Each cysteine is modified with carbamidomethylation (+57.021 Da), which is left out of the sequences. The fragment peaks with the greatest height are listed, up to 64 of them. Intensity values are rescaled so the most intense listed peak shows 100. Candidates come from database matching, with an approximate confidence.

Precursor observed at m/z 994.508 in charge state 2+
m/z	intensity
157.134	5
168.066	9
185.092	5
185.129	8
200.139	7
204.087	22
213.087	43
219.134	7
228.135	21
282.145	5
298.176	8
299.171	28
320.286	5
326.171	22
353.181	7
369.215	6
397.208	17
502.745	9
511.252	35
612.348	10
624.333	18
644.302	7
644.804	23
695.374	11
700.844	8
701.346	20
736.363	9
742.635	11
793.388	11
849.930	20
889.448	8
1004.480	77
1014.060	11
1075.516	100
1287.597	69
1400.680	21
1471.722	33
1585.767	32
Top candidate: INRLDNYDAPDIANIAIS - 0.99
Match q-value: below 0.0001; Order not fixed by the main ion series: I1-N2, R3-D5, N6-Y7, P10-D11, I17-S18
Ion assignments: {"b9": 1075.52, "b8": 1004.48, "b11": 1287.60, "internal PD": 213.09, "internal PDIAN": 511.25, "b13": 1471.72, "b14": 1585.77, "internal IAN": 299.17, "internal PDI": 326.17, "b2": 228.14, "b12": 1400.68, "b15 2+": 849.93, "internal PDIANI": 624.33, "internal APDI": 397.21, "b14 2+": 793.39, "b5": 612.35, "b13 2+": 736.36, "internal IA": 185.13, "b12 2+": 700.84, "b7": 889.45, "a2": 200.14, "y2": 219.13, "b11 2+": 644.30, "internal IA-CO": 157.13, "internal PD-CO": 185.09}

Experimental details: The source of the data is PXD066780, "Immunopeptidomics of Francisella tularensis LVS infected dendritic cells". No protease step here; the peptides were measured undigested. Source instrument: Q Exactive.